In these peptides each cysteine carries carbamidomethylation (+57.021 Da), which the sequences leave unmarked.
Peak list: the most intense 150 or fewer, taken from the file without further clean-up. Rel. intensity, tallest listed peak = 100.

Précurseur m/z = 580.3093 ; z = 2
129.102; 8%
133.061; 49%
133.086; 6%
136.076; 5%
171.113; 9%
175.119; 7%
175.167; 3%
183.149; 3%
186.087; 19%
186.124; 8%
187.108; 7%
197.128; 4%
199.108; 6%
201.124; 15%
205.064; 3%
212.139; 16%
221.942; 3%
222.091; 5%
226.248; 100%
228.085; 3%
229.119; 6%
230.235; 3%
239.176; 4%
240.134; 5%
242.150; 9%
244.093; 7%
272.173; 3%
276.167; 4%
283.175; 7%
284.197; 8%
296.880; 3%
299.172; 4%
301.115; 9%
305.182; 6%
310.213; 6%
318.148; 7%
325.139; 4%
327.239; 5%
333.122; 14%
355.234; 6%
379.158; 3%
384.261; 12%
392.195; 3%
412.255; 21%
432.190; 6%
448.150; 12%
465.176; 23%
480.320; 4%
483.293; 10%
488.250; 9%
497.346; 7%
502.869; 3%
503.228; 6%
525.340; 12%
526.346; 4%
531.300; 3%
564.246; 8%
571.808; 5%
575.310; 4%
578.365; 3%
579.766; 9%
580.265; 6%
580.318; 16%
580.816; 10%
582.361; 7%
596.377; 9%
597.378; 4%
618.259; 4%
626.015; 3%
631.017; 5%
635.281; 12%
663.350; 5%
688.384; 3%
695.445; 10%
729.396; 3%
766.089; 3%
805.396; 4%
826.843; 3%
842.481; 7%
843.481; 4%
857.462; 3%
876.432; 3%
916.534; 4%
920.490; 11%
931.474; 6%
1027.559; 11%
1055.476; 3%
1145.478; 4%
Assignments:
133.06: y1
171.11: b2
242.15: int GLA
244.09: y2-NH3
284.20: b3
299.17: int GLAG
301.12: y3-NH3
318.15: int AVM(+15.99)
327.24: a4
333.12: int M(+15.99)GQ
355.23: b4
384.26: a5
412.26: b5
432.19: int VM(+15.99)GQ
448.15: y4-NH3
465.18: y4
497.35: a6
525.34: b6
526.35: b6 isotope
564.25: y5
578.37: b7-H2O
596.38: b7
597.38: b7 isotope
618.26: y6-NH3
635.28: y6
695.45: b8
805.40: y8
842.48: b9
843.48: b9 isotope
876.43: y9
1027.56: b11
Leading candidate: IGLAGLAVM(+15.99)GQN (confident, 99%)
Modified residues: oxidation on M9; Precursor mass error: -2.3 ppm; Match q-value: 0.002; Observed mass: 1158.604 Da; Cleavage: one end was not made by the enzyme

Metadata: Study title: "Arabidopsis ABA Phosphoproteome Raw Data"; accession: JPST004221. The biological material was derived from Arabidopsis thaliana. Recorded for this sample: strain: Col-0; genotype: wild type; material: root; treatment: abscisic acid (ABA); dose: 50 µM; time: 0 min; extract: phosphopeptide enrichment (HAMMOC). Cleaved with trypsin. Setup: Q Exactive, HCD.